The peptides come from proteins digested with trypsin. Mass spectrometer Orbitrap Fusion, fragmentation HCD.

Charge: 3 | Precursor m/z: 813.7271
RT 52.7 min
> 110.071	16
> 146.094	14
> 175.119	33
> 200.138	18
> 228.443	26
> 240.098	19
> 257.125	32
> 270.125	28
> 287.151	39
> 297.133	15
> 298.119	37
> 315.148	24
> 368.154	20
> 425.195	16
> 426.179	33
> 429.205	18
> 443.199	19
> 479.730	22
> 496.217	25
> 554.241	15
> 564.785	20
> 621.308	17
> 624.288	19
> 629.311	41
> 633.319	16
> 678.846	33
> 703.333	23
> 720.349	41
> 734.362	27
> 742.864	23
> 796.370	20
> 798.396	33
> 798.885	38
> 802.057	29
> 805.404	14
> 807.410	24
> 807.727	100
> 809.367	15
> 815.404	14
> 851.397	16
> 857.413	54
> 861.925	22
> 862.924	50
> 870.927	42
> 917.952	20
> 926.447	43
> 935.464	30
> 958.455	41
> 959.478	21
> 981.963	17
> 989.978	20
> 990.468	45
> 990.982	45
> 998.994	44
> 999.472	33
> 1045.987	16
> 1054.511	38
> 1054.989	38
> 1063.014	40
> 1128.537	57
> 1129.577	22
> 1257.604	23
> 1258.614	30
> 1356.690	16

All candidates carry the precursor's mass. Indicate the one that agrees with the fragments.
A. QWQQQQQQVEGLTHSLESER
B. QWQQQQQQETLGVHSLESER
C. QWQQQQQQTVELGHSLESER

The peptide is QWQQQQQQVEGLTHSLESER (A).

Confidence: high
Fragment annotation: immonium H = 110.071, y1 = 175.119, internal QQ = 257.125, a2 = 287.151, b2-H2O = 297.133, b2-NH3 = 298.119, b2 = 315.148, b3-H2O = 425.195, b3-NH3 = 426.179, y7^2 = 429.205, b3 = 443.199, y8^2 = 479.730, b4-NH3 = 554.241, y10^2 = 564.785, y11^2 = 629.311, y5 = 633.319, y12^2 = 678.846, y6-NH3 = 703.333, y6 = 720.349, y13-NH3^2 = 734.362, y13^2 = 742.864, y14-NH3^2 = 798.396, prec-H2O^3 = 807.727, b6-H2O = 809.367, b14-H2O^2 = 851.397, y7 = 857.413, y15-H2O^2 = 861.925, y15^2 = 870.927, y16-NH3^2 = 926.447, y8 = 958.455, y17-H2O^2 = 989.978, y17-NH3^2 = 990.468, y17^2 = 998.994, y9-NH3 = 1054.511, y18^2 = 1063.014, y11 = 1257.604, y11 13C = 1258.614, y12 = 1356.690